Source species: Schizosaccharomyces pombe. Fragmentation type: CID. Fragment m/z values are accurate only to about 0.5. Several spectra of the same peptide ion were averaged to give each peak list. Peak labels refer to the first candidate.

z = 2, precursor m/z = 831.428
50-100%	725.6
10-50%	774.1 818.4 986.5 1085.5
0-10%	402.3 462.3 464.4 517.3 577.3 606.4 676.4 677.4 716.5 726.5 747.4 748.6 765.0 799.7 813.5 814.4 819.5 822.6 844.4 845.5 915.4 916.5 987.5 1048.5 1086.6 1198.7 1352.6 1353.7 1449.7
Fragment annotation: 725.6 y(14)^2; 774.1 y(15)^2; 1085.5 y(10); 818.4 b(9); 986.5 y(9); 915.4 y(8); 844.4 y(7); 676.4 b(7); 1352.6 y(13); 577.3 b(6); 1086.6 y(10) M+1; 987.5 y(9) M+1; 819.5 b(9) M+1; 822.6 precursor-18^2; 402.3 y(3); 916.5 y(8) M+1; 1353.7 y(13) M+1; 845.5 y(7) M+1; 677.4 b(7) M+1; 517.3 y(4)
Candidates, best first:
- DPPPGIVAAPTEDNLR, 99%
Chemical formula: C72H116N20O25
Monoisotopic mass: 1660.8420 Da
Intensity explained: 89%
Bond coverage: 9 of 15